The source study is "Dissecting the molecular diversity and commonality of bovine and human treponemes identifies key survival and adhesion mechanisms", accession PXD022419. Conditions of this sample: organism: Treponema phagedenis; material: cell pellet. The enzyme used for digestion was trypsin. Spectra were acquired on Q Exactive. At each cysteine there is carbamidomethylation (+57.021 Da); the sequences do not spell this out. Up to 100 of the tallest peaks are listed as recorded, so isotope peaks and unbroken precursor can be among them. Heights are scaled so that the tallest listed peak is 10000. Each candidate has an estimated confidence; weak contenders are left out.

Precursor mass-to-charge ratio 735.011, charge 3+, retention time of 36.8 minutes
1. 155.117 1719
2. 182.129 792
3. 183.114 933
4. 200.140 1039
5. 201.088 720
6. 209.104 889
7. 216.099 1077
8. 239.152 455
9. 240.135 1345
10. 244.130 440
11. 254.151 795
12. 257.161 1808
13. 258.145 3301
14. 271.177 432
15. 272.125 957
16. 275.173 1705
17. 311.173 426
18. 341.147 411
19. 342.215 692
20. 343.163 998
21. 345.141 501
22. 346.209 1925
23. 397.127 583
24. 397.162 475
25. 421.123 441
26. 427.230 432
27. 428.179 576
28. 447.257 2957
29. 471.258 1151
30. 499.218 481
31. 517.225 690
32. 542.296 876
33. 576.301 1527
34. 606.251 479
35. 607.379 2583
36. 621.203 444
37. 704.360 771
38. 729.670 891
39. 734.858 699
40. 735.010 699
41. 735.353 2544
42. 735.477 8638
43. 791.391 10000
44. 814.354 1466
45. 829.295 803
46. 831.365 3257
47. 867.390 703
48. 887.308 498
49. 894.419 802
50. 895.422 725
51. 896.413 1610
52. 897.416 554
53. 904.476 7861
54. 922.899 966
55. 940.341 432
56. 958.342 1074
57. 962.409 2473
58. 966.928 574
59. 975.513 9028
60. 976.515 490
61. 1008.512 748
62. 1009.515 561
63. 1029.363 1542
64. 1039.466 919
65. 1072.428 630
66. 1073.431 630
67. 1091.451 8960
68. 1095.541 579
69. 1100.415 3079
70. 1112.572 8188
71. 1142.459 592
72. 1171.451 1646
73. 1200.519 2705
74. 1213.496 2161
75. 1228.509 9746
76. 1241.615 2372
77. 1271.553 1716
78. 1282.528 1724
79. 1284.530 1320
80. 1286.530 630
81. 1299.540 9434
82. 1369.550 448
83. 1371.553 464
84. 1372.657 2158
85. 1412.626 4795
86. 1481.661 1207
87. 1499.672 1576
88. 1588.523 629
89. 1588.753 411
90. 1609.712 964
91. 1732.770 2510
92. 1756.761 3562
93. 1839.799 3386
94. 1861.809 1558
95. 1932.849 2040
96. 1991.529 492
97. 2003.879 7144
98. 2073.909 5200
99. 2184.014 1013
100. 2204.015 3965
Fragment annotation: 275.17 is y(2) +QK, 346.21 is y(3) +A, 447.26 is y(4) +T, 576.30 is y(5) +E, 704.36 is y(6) +Q, 791.39 is y(7) +S, 904.48 is y(8) +I, 975.51 is y(9) +A, 1112.57 is y(10) +H, 1241.62 is y(11) +E, 1372.66 is y(12) +M, 1732.77 is y(15) +ACE, 1861.81 is y(16) +E, 1932.85 is y(17) +A, 966.93 is y(17)^2, 2003.88 is y(18) +A, 200.14 is b(2) +KA, 271.18 is b(3) +A, 342.22 is b(4) +A, 471.26 is b(5) +E, 542.30 is b(6) +A, 831.37 is b(8) +CE, 962.41 is b(9) +M, 1091.45 is b(10) +E, 1228.51 is b(11) +H, 1299.54 is b(12) +A, 1412.63 is b(13) +I, 1499.67 is b(14) +S, 1756.76 is b(16) +QE, 257.16 is y(2)-H2O, 258.15 is y(2)-NH3, 1095.54 is y(10)-NH3, 922.90 is y(16)-NH3^2, 182.13 is b(2)-H2O, 183.11 is b(2)-NH3, 254.15 is b(3)-NH3, 606.25 is b(11)-NH3^2, 1282.53 is b(12)-NH3, 1481.66 is b(14)-H2O, 1609.71 is b(15)-H2O, 1839.80 is b(17)-H2O, 1200.52 is a(11), 1271.55 is a(12), 735.01 is precursor^3, 201.09 is AE internal, 209.10 is HA internal, 216.10 is SQ internal, 272.13 is AAE internal, 343.16 is AAAE internal, 345.14 is SQE internal, 421.12 is CEM internal, 976.52 is y(9) M+1
Putative peptide: KAAAEACEMEHAISQETAQK [0.99]
Formula: C89H147N27O34S2
Theoretical neutral mass: 2202.0045 Da
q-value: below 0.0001
Measured neutral mass: 2202.011 Da
Stretches of unproven order: K1-A2, C7-E8, Q19-K20